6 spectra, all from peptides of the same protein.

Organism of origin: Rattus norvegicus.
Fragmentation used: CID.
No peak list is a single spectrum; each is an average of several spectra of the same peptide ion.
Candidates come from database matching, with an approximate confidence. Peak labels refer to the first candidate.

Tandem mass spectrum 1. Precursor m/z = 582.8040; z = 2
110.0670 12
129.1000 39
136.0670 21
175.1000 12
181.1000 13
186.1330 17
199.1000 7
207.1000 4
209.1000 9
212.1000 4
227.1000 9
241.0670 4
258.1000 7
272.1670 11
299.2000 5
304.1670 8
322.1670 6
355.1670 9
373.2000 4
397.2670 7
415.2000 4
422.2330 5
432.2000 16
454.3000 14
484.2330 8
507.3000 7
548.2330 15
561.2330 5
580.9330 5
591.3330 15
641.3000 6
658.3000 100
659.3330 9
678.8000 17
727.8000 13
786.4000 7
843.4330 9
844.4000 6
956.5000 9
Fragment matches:
m/z 658.3000: y5
m/z 181.1000: a2
m/z 355.1670: int PEQ
m/z 209.1000: b2
m/z 843.4330: y7
m/z 956.5000: y8
m/z 304.1670: y2
m/z 507.3000: b5
m/z 786.4000: y6
m/z 844.4000: b8-17
m/z 322.1670: b3
m/z 641.3000: y5-17
m/z 422.2330: y7^2
m/z 415.2000: y3-17
Interpretation: Q[Gln->pyro-Glu]PLGKPEQER
Probability correct: 0.99

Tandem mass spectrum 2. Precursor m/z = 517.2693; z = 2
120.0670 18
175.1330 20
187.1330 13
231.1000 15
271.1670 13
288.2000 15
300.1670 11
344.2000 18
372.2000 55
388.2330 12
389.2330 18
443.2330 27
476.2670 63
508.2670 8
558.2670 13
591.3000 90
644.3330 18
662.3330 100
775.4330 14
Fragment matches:
m/z 662.3330: y6
m/z 591.3000: y5
m/z 476.2670: y4
m/z 372.2000: b3
m/z 443.2330: b4
m/z 644.3330: y6-18
m/z 344.2000: a3
m/z 288.2000: y2
m/z 775.4330: y7
m/z 271.1670: y2-17
m/z 558.2670: b5
m/z 388.2330: y7^2
m/z 508.2670: parent-18^2
Interpretation: Q[Gln->pyro-Glu]FIADSTLR
Probability correct: 0.98

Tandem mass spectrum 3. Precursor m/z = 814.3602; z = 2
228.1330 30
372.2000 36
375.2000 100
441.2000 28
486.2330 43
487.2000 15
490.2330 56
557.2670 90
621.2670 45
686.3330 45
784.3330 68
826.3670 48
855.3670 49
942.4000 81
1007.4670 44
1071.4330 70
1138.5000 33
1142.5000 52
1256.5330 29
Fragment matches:
m/z 375.2000: y3
m/z 557.2670: b5
m/z 942.4000: y8
m/z 1071.4330: y9
m/z 784.3330: y6
m/z 490.2330: y4
m/z 1142.5000: y10
m/z 855.3670: y7
m/z 826.3670: b8-18
m/z 621.2670: y5
m/z 686.3330: b6
m/z 1007.4670: b9
m/z 486.2330: b4
m/z 372.2000: b3
m/z 1138.5000: b10
m/z 228.1330: int LN
m/z 1256.5330: y11
Interpretation: Q[Gln->pyro-Glu]FLNAESAYMDPMK
Probability correct: 0.99

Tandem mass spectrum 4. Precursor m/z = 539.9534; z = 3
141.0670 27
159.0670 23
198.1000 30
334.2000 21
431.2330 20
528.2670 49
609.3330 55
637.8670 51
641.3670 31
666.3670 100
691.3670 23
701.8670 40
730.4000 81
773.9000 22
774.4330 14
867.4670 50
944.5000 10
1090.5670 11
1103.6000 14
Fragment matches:
m/z 666.3670: y14^2
m/z 730.4000: y16^2
m/z 609.3330: y12^2
m/z 637.8670: y13^2
m/z 867.4670: y9
m/z 701.8670: y15^2
m/z 641.3670: y7
m/z 141.0670: b2-18
m/z 773.9000: y17^2
m/z 431.2330: y5
m/z 1103.6000: y11-17
m/z 1090.5670: b12
Interpretation: ASGAGGPPRPELPAGGAR
Probability correct: 0.99

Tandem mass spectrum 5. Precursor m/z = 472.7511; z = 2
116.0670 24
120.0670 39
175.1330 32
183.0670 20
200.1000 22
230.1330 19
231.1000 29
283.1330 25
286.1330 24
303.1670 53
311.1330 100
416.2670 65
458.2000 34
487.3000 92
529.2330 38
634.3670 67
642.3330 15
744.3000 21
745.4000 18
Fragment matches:
m/z 311.1330: b3
m/z 487.3000: y4
m/z 634.3670: y5
m/z 416.2670: y3
m/z 303.1670: y2
m/z 529.2330: b5
m/z 458.2000: b4
m/z 283.1330: a3
m/z 200.1000: int AQ
m/z 745.4000: y6-17
m/z 642.3330: b6
Interpretation: Q[Gln->pyro-Glu]AQFALQR
Probability correct: 0.98

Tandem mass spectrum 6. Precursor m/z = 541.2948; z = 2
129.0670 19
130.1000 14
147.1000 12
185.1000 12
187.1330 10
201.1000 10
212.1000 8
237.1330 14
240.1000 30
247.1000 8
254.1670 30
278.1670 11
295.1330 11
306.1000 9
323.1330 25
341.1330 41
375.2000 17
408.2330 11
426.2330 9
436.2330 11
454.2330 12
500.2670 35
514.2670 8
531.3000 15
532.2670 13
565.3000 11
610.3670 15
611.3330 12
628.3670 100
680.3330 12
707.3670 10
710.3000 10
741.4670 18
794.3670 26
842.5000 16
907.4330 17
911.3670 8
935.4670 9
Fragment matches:
m/z 628.3670: y5
m/z 341.1330: b3
m/z 240.1000: b2
m/z 323.1330: b3-18
m/z 741.4670: y6
m/z 375.2000: y3
m/z 842.5000: y7
m/z 531.3000: y4
m/z 611.3330: y5-17
m/z 454.2330: b4
m/z 436.2330: b4-18
m/z 707.3670: b6
m/z 426.2330: a4
m/z 935.4670: b8
m/z 212.1000: a2
m/z 514.2670: y4-17
Interpretation: Q[Gln->pyro-Glu]QTLPRPMK
Probability correct: 0.99

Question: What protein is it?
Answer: Protein bassoon (Bsn, O88778).